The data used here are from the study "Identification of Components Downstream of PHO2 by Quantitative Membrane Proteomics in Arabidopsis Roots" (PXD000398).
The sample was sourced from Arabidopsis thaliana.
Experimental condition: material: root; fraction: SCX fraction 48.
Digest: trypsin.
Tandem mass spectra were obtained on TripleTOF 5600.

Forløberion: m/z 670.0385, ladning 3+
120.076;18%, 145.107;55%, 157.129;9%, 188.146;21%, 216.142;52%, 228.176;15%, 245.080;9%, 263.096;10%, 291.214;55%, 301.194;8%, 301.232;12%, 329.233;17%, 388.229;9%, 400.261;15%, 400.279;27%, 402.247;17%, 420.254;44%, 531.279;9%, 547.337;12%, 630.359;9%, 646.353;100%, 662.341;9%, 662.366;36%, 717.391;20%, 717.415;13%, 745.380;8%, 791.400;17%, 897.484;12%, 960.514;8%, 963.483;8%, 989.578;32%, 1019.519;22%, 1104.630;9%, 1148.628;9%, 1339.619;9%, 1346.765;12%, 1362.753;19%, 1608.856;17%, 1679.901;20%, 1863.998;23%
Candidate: [+144.1021]-AIAFDEIDK[+144.1021]APEEK[+144.1021], high, 99%
Molecular formula: C82[13C]9H146N19[15N]3O28
Precursor error: +2.3 ppm
Intensity explained: 61%
Bond coverage: 11 of 13
Residues the ladder does not order: A1-I2, P11-E12
Fragment ions: 245.080 (int(DE)) | 291.214 (y_1) | 301.232 (a_2) | 329.233 (b_2) | 388.229 (int(DK[+144.1021])) | 400.261 (b_3) | 402.247 (y_2-H2O) | 420.254 (y_2) | 547.337 (b_4) | 630.359 (int(EIDK[+144.1021])) | 646.353 (y_4) | 662.366 (b_5) | 717.391 (y_5) | 791.400 (b_6) | 989.578 (y_6) | 1019.519 (b_8) | 1104.630 (y_7) | 1346.765 (y_9) | 1362.753 (b_10) | 1608.856 (y_11) | 1679.901 (y_12)